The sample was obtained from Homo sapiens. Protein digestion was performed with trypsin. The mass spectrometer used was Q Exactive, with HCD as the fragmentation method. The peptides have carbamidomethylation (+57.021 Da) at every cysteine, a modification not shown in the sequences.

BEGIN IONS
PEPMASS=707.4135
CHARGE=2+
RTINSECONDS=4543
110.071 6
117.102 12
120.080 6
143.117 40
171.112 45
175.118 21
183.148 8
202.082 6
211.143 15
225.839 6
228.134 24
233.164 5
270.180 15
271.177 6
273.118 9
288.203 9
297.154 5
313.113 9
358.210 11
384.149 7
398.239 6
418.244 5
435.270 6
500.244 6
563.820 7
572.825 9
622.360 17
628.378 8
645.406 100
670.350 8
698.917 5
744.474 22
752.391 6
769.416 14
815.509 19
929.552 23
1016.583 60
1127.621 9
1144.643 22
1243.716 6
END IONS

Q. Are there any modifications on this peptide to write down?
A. No, none.

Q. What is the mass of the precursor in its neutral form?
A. Applying (m/z − 1.00728) × 2 yields 1412.812 Da.

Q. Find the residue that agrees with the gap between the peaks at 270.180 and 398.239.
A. The spacing comes out at 128.059. That corresponds to glutamine (Q), residue mass 128.059.

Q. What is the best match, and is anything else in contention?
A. AVVQSNAVPLFLR (confidence 99%)

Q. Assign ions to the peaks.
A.
| m/z | ion |
|---|---|
| 175.118 | y1+ |
| 288.203 | y2+ |
| 435.270 | y3+ |
| 645.406 | y5+ |
| 744.474 | y6+ |
| 815.509 | y7+ |
| 929.552 | y8+ |
| 1016.583 | y9+ |
| 1144.643 | y10+ |
| 572.825 | y10++ |
| 1243.716 | y11+ |
| 622.360 | y11++ |
| 171.112 | b2+ |
| 270.180 | b3+ |
| 398.239 | b4+ |
| 670.350 | b7+ |
| 769.416 | b8+ |
| 271.177 | y2-NH3+ |
| 418.244 | y3-NH3+ |
| 628.378 | y5-NH3+ |
| 1127.621 | y10-NH3+ |
| 563.820 | y10-H2O++ |
| 752.391 | b8-NH3+ |
| 143.117 | a2+ |
| 183.148 | int PL-CO |
| 202.082 | int SN |
| 211.143 | int PL |
| 228.134 | int VQ |
| 273.118 | int SNA |
| 358.210 | int PLF |
| 120.080 | imm. F |

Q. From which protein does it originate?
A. Importin subunit alpha-3 (KPNA4, O00629), residues 152 to 164; the same sequence is also encoded elsewhere (other genes: 1).